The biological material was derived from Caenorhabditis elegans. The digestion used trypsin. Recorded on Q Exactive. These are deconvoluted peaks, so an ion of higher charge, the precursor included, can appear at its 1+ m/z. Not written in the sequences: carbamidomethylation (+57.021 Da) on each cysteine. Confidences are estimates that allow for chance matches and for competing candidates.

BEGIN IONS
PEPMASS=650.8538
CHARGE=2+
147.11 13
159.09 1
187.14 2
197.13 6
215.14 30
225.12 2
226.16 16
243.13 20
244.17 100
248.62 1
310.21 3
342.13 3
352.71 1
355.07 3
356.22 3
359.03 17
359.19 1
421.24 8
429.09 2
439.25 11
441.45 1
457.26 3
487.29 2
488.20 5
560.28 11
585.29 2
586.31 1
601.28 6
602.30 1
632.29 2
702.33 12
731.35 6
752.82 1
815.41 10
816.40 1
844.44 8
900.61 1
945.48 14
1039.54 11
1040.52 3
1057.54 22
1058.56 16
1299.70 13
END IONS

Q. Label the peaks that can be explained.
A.
147.11 → y1
215.14 → a2
225.12 → b2-H2O
226.16 → y2-H2O
243.13 → b2
244.17 → y2
356.22 → b3
359.19 → y3
439.25 → b4-H2O
457.26 → b4
487.29 → y4
488.20 → internal EDKD
585.29 → y5-NH3
731.35 → y6
844.44 → y7
945.48 → y8
1039.54 → b9-H2O
1040.52 → b9-NH3
1057.54 → b9
1058.56 → y9

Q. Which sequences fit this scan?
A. ELLTLEDKDPK, near certain

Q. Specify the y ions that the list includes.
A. y1, y2, y3, y4, y6, y7, y8 and y9.

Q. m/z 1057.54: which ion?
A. That peak, m/z 1057.54, is b9: the first 9 residues (ELLTLEDKD), charge 1+.